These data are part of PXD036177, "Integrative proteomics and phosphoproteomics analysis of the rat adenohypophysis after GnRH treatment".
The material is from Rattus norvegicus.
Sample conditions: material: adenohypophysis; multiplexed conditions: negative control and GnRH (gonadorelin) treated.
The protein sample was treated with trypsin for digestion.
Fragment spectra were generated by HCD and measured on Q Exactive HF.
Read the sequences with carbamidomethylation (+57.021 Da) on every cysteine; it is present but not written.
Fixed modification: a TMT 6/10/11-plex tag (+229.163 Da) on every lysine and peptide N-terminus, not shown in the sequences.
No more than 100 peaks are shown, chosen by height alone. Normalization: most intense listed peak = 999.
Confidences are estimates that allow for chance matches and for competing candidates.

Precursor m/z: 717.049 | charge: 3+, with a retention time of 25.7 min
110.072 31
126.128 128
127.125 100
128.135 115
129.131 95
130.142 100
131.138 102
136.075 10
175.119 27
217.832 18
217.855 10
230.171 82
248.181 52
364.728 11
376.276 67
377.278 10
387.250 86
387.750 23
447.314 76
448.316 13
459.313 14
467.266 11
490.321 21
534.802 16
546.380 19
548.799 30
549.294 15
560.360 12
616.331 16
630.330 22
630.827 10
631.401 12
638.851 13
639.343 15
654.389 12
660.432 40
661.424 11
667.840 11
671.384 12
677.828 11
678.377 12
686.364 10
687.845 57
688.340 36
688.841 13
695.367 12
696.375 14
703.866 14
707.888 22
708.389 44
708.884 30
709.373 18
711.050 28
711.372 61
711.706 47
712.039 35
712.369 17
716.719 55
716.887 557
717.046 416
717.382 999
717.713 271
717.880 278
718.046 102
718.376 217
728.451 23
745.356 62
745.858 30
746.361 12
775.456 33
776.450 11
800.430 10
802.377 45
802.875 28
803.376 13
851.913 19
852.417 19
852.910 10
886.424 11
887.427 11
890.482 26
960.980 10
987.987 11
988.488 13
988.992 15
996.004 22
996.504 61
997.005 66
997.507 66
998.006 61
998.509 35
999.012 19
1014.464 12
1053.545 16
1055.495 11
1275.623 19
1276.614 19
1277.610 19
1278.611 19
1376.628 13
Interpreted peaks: y1 +K at 376.28, y2 +A at 447.31, y3 +V at 546.38, y4 +N at 660.43, y5 +N[Deamidated] at 775.46, y6 +D at 890.48, y7 +Y at 1053.55, y9 +CY at 1376.63, b3(2+) +AKD at 387.25, b4(2+) +C at 467.27, b5(2+) +Y at 548.80, b6(2+) +Y at 630.33, b7(2+) +D at 687.85, b8(2+) +N[Deamidated] at 745.36, b9(2+) +N at 802.38, b10(2+) +V at 851.91, p-18(3+) at 711.05, p-17(3+) at 711.37, p(3+) at 717.05, imm. Y at 136.08, tag ion at 230.17, tag reporter at 126.13, tag reporter at 127.13, tag reporter at 128.14, tag reporter at 129.13, tag reporter at 130.14, tag reporter at 131.14, y1 13C at 377.28, b3(2+) 13C at 387.75, y2 13C at 448.32, b6(2+) 13C at 630.83, p-17(3+) 13C at 711.71, p-17(3+) 13C2 at 712.04, p-17(3+) 13C3 at 712.37, p(3+) 13C at 717.38, p(3+) 13C2 at 717.71, p(3+) 13C3 at 718.05, b8(2+) 13C at 745.86, b8(2+) 13C2 at 746.36, b9(2+) 13C at 802.88, b9(2+) 13C2 at 803.38, b10(2+) 13C at 852.42
Proposed peptides:
1. AKDCYYDN[Deamidated]NVAK (98%)
Share of listed intensity explained: 61%
Bond coverage: 9 of 11
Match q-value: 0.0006
Neutral mass: 2148.125 Da
Residues whose order the peaks leave open: A1-D3